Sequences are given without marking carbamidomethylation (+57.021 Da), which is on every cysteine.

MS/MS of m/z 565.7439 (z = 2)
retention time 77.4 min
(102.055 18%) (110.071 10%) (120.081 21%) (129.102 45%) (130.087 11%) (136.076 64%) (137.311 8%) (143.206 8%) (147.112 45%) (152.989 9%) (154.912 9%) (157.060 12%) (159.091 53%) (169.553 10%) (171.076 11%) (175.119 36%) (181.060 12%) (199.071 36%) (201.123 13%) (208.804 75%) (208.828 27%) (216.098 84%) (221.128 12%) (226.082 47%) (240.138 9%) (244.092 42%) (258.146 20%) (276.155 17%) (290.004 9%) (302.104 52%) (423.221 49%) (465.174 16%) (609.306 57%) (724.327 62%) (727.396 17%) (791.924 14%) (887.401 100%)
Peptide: NEYDWFEK
Confidence: very strong, 99%
PTMs: none
Formula: C53H67N11O17
Calculated monoisotopic mass: 1129.4716 Da
Bond coverage: 6 of 7
Protein: Quinone-dependent D-lactate dehydrogenase (dld, A0A3Q8CZ26)
Protein positions: 455-462
Taxon: Liquorilactobacillus hordei
Measured neutral mass: 1129.473 Da
Residues the ladder does not order: N1-E2
Fragment annotation: 102.055 -> immonium E, 120.081 -> immonium F, 129.102 -> y1-H2O, 130.087 -> y1-NH3, 136.076 -> immonium Y, 147.112 -> y1, 159.091 -> immonium W, 216.098 -> a2, 226.082 -> b2-H2O, 244.092 -> b2, 258.146 -> y2-H2O, 276.155 -> y2, 423.221 -> y3, 465.174 -> internal-YDW, 609.306 -> y4, 724.327 -> y5

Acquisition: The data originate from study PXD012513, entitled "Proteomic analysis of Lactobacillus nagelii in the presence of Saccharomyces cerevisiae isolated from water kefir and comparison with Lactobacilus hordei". The sample: organism: Liquorilactobacillus hordei; strain: TMW 1.1822; material: whole culture cells; treatment: none (single culture); time: 10 hour; medium: water kefir medium. Protease: trypsin. The fragmentation method was HCD, and the measurements were made on Q Exactive HF.